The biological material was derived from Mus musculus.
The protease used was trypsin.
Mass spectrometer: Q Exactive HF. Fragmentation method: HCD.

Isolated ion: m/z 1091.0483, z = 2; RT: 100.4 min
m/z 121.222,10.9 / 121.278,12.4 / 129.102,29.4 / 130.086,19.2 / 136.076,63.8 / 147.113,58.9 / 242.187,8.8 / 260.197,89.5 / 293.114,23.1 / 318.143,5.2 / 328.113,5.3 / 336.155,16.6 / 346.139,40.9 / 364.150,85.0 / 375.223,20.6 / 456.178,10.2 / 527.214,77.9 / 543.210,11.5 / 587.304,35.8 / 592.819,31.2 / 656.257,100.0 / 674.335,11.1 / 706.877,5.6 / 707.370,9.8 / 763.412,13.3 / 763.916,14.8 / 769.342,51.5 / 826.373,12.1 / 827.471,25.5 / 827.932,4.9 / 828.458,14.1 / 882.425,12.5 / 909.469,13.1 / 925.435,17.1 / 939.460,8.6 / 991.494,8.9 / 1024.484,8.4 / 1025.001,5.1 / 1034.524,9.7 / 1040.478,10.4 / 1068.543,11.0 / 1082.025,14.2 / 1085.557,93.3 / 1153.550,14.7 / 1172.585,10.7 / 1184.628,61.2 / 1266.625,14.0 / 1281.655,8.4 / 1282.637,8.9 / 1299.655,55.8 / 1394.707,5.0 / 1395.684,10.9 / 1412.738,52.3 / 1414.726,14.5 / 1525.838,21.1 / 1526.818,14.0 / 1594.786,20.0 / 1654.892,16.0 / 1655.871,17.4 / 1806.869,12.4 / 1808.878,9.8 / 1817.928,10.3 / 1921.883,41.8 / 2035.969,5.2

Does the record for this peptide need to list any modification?
Yes, acetylation on the N-terminus.

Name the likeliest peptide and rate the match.
(ac)-ASYYEILDVPRSASPDDIK (high, 90%)

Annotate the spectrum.
656.257 b5, 1085.557 y10, 260.197 y2, 364.150 b3, 527.214 b4, 136.076 Y immonium, 1184.628 y11, 147.113 y1, 1299.655 y12, 1412.738 y13, 769.342 b6, 1921.883 b17, 346.139 b3-H2O, 587.304 y5, 592.819 y11(2+), 129.102 y1-H2O, 293.114 internal YE, 375.223 y3, 1594.786 b14, 130.086 y1-NH3, 336.155 a3, 763.916 y14(2+) 13C, 1082.025 precursor-H2O(2+), 763.412 y14(2+), 909.469 y16(2+), 882.425 b7, 1806.869 b16, 543.210 internal SYYE, 674.335 y6, 1817.928 y16, 456.178 internal YYE, 1034.524 y18(2+), 1282.637 y12-NH3, 242.187 y2-H2O, 1281.655 y12-H2O, 706.877 y13(2+), 328.113 internal PDD, 827.932 y15(2+)

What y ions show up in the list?
y1, y2, y3, y5, y6, y10, y11, y12, y13, y14, y15, y16 and y18.

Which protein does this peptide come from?
DnaJ homolog subfamily B member 2 (Dnajb2, Q9QYI5), residues 2 to 20.

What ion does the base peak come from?
The m/z 656.257 peak is b5, meaning the first 5 residues (ASYYE), charge 1+.